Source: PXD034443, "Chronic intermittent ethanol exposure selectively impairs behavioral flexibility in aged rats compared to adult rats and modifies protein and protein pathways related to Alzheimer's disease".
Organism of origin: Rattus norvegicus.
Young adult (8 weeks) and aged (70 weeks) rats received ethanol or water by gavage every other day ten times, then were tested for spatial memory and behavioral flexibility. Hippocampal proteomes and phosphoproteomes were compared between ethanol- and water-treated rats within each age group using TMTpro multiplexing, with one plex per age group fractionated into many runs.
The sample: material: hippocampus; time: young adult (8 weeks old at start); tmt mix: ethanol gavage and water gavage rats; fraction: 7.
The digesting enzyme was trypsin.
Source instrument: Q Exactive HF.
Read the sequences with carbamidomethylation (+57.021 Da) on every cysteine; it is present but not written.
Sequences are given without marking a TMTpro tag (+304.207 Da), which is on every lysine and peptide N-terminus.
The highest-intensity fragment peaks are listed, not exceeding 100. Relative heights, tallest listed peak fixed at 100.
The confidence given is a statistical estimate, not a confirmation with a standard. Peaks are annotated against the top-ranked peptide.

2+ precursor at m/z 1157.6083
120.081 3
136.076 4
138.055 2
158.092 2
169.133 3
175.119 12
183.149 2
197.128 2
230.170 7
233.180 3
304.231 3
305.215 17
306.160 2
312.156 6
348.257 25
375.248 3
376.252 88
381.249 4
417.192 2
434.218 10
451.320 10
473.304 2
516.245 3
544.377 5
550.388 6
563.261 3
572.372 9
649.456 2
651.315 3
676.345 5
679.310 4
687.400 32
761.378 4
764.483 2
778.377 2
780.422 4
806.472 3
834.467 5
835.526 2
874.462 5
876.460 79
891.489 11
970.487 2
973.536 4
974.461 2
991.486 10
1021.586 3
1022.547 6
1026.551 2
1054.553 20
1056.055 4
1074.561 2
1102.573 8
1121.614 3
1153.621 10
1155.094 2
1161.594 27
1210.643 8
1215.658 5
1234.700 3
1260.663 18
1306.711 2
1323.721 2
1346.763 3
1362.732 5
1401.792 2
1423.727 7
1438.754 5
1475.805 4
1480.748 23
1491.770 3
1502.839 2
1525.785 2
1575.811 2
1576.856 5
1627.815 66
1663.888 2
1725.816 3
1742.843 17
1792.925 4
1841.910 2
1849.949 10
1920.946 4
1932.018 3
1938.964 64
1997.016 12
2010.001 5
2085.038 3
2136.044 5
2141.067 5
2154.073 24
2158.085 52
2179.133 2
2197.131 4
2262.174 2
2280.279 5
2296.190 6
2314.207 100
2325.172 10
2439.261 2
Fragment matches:
120.08	immonium F
136.08	immonium Y
158.09	y1-NH3
169.13	PV-CO internal
175.12	y1
197.13	PV internal
305.22	cleaved tag
306.16	y2
312.16	PVD internal
348.26	a1
376.25	b1
417.19	y3-NH3
434.22	y3
473.30	b2
516.25	PVDFG internal
544.38	a3
563.26	y4
572.37	b3
676.35	y5
679.31	PVDFGY internal
687.40	b4
806.47	a5
834.47	b5
876.46	y7
891.49	b6
974.46	y8-NH3
991.49	y8
1054.55	b7
1153.62	b8
1161.59	y10
1210.64	b9
1260.66	y11
1323.72	b10
1423.73	y12
1438.75	b11
1480.75	y13
1525.79	b12
1627.82	y14
1725.82	y15-NH3
1742.84	y15
1841.91	y16
1920.95	y17-H2O
1938.96	y17
2314.21	prec
Call: APVDFGYVGIDSILEQMR 0.99
Modified residues: only the fixed ones; Calculated mass: 2313.2000 Da; Mass error: +0.9 ppm; Share of listed intensity explained: 72%; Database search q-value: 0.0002; Precursor neutral mass: 2313.202 Da